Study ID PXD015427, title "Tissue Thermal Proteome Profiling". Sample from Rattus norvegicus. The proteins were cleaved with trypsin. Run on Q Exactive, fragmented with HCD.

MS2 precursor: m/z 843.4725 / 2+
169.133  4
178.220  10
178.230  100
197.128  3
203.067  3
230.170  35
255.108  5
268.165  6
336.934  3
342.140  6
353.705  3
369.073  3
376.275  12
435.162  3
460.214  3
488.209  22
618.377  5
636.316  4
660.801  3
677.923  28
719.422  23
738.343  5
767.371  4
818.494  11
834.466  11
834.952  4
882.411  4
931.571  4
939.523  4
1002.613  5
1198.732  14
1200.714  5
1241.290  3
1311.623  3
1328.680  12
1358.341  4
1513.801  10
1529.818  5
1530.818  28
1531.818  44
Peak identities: y1 +K(+229.16) at 376.28 | y4 +GAN at 618.38 | y5 +T at 719.42 | y6 +V at 818.49 | y7 +L at 931.57 | y8 +A at 1002.61 | y10 +PV at 1198.73 | y11++ +R at 677.92 | b4 at 488.21 | b7-NH3 at 738.34 | a4 at 460.21 | p-H2O++ at 834.47 | p-NH3++ at 834.95 | int PVA at 268.17 | intact tag at 230.17
ID: (+42.01)-SSDRPVALVTGANK(+229.16) - almost certain
Modifications: acetylation on the N-terminus and a TMT 6/10/11-plex tag on K14
Formula: C69[13C]4H125N20[15N]O24
Calculated monoisotopic mass: 1684.9311 Da
Share of listed intensity explained: 40%
Cleavages seen: 8 of 13
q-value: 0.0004
Measured neutral mass: 1684.930 Da